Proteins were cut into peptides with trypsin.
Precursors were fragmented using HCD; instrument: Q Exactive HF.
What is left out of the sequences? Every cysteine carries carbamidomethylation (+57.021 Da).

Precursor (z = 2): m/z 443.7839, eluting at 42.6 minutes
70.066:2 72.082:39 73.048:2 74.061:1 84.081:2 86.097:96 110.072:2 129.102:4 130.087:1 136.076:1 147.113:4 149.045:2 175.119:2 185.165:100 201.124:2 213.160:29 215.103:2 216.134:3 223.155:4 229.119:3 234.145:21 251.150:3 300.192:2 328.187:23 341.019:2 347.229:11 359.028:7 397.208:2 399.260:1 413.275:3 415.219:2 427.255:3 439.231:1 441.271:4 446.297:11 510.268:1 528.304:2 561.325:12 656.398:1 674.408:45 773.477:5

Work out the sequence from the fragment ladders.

Precursor m/z = 443.7839, charge = 2+, neutral mass = 885.553 Da.

y series | from C-terminus | start H2O + H+ (19.018):
y1 147.113: +128.095 = K
y2 234.145: +87.032 = S
y3 347.229: +113.084 = L/I
y4 446.297: +99.068 = V
y5 561.325: +115.028 = D
y6 674.408: +113.083 = L/I
y7 773.477: +99.069 = V
From the end of the y ladder to the whole peptide (MH+): 113.08 = L/I

Here is the b series, read from the N-terminus and starting from a proton (1.007):
b2 213.160: +212.153 = a gap (could be L/I + V, in either order)
b4 441.271: +228.111 = a gap (could be D + L/I, or E + V, or M + P, in either order)

The matched peptide is LVLDVISK, calculated mass 885.554 Da. Note that the steps do not separate L from I.

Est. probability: 0.99
Ions assigned: 72.082 [Imm-V]; 84.081 [Imm-K-NH3]; 86.097 [Imm-L/I]; 129.102 [y1-H2O+]; 130.087 [y1-NH3+]; 147.113 [y1+]; 185.165 [a2+]; 201.124 [int. IS]; 213.160 [b2+]; 215.103 [int. DV]; 216.134 [y2-H2O+]; 229.119 [int. LD]; 234.145 [y2+]; 300.192 [int. VIS]; 328.187 [int. VLD]; 347.229 [y3+]; 413.275 [a4+]; 415.219 [int. DVIS]; 427.255 [int. VLDV]; 441.271 [b4+]; 446.297 [y4+]; 561.325 [y5+]; 656.398 [y6-H2O+]; 674.408 [y6+]; 773.477 [y7+]